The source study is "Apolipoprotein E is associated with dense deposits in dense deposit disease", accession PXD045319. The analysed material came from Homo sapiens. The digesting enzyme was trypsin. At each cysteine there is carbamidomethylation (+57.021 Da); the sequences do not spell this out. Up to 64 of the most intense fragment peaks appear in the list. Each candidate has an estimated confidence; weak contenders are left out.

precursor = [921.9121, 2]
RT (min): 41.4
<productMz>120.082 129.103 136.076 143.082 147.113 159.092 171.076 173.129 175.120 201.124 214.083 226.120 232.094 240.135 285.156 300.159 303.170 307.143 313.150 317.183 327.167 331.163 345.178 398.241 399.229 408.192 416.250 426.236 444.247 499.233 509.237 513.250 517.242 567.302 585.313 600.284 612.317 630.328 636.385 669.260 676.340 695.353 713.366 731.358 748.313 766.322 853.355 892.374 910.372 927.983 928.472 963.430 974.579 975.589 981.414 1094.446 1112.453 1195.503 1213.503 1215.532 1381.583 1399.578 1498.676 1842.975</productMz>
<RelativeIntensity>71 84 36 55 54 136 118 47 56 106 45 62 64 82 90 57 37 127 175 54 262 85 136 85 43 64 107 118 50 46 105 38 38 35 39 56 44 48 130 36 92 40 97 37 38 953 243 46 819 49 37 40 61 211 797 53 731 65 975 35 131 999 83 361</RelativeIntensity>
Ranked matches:
* LSGSVWTMAGSPCTTCK	99%
Modified residues: only the fixed ones
Calculated monoisotopic mass: 1841.8110 Da
Precursor mass error: -0.7 ppm
Backbone bonds with an ion: 14 of 16
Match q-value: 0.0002
Organism: Homo sapiens
Stretches of unproven order: L1-S2, G3-S4
Explained peaks:
  147.113 y1
  307.143 y2
  408.192 y3
  509.237 y4
  669.260 y5
  766.322 y6
  853.355 y7
  910.372 y8
  981.414 y9
  1112.453 y10
  1213.503 y11
  1399.578 y12
  201.124 b2
  345.178 b4
  444.247 b5
  630.328 b6
  129.103 y1-H2O
  748.313 y6-H2O
  892.374 y8-H2O
  1094.446 y10-H2O
  1195.503 y11-H2O
  1381.583 y12-H2O
  240.135 b3-H2O
  327.167 b4-H2O
  426.236 b5-H2O
  612.317 b6-H2O
  713.366 b7-H2O
  173.129 a2
  317.183 a4
  416.250 a5
  214.083 internal-SGS-H2O
  232.094 internal-SGS
  313.150 internal-AGSP
  331.163 internal-SGSV
  159.092 immonium W